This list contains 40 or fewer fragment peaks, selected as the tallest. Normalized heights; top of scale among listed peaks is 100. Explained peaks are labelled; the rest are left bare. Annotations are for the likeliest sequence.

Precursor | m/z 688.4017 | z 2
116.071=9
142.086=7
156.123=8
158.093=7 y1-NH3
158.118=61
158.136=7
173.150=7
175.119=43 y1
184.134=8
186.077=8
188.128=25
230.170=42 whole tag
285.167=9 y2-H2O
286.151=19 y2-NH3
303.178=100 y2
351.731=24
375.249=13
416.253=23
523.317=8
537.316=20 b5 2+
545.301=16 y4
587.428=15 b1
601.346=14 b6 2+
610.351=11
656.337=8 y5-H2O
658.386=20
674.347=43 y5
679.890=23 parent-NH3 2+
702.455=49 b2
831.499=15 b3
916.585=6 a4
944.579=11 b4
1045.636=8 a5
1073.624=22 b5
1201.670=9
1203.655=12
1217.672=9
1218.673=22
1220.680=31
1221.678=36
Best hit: [TMT6plex]-K[TMT6plex]DELEQR
Estimated confidence: 99%
Other candidates: -
Modified residues: a TMT 6/10/11-plex tag on the N-terminus and a TMT 6/10/11-plex tag on K1; Monoisotopic mass: 1374.7873 Da; Backbone bonds with an ion: 6 of 6; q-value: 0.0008; Measured neutral mass: 1374.789 Da

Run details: The sample was sourced from Mus musculus. The sample: strain: C57BL/6 background; material: tibialis anterior muscle; health: mixed: healthy and Duchenne muscular dystrophy models; time: 16 weeks of age; multiplexed genotypes: wild type, mdx, mdx52 (3 mice each); fraction: IEF fraction 59. Protease used: trypsin. Measured on Q Exactive (HCD).